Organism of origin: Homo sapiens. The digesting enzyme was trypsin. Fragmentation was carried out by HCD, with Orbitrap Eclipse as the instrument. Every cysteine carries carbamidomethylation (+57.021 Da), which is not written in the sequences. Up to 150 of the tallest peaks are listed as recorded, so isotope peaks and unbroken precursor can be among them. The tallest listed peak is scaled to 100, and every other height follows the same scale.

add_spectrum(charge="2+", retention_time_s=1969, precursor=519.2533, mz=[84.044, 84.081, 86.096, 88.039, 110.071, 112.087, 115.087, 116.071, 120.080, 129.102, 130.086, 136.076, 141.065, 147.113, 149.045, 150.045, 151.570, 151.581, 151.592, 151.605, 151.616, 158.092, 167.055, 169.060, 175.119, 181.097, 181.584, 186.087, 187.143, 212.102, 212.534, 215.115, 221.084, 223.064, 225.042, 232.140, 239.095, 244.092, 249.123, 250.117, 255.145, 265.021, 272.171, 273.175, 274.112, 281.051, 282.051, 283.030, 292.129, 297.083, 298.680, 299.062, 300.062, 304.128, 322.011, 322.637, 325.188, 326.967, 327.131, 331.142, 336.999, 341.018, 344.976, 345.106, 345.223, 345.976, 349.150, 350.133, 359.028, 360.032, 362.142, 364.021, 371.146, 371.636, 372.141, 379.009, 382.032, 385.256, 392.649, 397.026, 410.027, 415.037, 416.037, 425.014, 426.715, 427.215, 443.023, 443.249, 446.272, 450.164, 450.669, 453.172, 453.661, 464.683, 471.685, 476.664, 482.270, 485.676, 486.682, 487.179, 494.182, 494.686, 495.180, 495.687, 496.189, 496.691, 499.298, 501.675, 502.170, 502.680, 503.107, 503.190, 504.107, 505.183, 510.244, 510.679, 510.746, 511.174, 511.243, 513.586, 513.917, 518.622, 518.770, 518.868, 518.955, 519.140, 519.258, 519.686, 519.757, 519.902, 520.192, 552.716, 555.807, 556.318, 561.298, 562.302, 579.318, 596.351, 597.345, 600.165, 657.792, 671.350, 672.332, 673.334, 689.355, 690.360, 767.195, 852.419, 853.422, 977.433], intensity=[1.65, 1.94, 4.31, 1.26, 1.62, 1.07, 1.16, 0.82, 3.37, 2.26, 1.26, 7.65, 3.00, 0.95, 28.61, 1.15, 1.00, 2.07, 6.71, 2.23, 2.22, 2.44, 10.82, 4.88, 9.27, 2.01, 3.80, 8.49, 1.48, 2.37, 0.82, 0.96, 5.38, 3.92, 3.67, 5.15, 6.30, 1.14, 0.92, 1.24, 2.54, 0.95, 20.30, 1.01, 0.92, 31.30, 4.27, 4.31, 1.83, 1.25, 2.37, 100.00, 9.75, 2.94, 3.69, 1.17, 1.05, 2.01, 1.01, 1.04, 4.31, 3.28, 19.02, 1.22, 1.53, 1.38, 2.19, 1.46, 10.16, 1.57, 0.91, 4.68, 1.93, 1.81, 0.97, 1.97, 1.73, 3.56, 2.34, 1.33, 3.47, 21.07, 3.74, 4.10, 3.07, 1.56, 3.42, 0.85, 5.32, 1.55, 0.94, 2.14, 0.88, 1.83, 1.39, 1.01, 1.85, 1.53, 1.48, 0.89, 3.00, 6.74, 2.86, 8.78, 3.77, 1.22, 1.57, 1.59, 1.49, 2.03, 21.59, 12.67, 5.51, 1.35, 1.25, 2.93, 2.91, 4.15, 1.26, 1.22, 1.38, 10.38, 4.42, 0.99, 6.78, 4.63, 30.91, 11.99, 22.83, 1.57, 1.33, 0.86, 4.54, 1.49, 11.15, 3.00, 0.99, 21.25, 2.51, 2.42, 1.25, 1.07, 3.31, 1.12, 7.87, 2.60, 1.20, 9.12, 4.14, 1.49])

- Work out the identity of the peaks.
  84.044 Q-NH3 immonium | 86.096 L/I immonium | 88.039 D immonium | 112.087 R-NH3 immonium | 136.076 Y immonium | 158.092 a2 | 169.060 b2-NH3 | 175.119 y1 | 186.087 b2 | 215.115 y2-NH3 | 232.140 y2 | 331.142 b3-H2O | 345.223 y3 | 349.150 b3 | 426.715 y7^2+ | 427.215 y7^2+ 13C | 446.272 y4 | 510.244 parent-H2O^2+ | 561.298 y5 | 562.302 y5 13C | 671.350 y6-H2O | 672.332 y6-NH3 | 673.334 y6-NH3 13C | 689.355 y6 | 690.360 y6 13C | 852.419 y7 | 853.422 y7 13C

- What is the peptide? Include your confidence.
  ANYQDTIGR
Estimated confidence: almost certain, 99%

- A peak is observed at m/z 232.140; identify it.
  The ion y2 accounts for m/z 232.140: the last 2 residues (GR), charge 1+.